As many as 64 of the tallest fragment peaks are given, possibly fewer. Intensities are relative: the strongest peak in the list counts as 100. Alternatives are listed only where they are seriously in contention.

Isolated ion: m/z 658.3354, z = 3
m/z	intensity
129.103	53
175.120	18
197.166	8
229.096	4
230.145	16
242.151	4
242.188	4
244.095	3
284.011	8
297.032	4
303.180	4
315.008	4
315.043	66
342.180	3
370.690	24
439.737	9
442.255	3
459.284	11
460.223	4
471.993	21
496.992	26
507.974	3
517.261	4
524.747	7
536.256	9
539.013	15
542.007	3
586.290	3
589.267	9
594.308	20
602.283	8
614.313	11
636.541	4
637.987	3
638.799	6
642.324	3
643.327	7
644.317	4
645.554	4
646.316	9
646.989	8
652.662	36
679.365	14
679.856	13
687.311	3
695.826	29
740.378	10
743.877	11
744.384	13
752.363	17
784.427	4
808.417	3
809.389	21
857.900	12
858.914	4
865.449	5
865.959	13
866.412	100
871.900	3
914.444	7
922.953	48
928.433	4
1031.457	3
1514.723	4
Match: KINNLNVEENSSGDQRR
Probability: 99%
Calculated mass: 1971.9722 Da; Intensity explained: 45%; Bonds covered: 11 of 16; Protein match: Melanoma-associated antigen D1 (MAGED1, Q9Y5V3); Observed mass: 1971.984 Da
Fragment assignments: 866.412 = y15++, 922.953 = y16++, 652.662 = precursor-NH3+++, 695.826 = y12++, 809.389 = y14++, 175.120 = y1, 752.363 = y13++, 230.145 = y3++, 857.900 = y15-NH3++, 459.284 = y3, 589.267 = y10++, 914.444 = y16-NH3++, 524.747 = y9++, 638.799 = y11++, 1514.723 = b14, 229.096 = internal NN, 460.223 = y8++, 242.188 = b2, 244.095 = internal EN, 342.180 = internal INN, 687.311 = y12-NH3++, 442.255 = y3-NH3, 1031.457 = y9-NH3

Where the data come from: The specimen is from Homo sapiens. Digest: trypsin. Fragmented by HCD.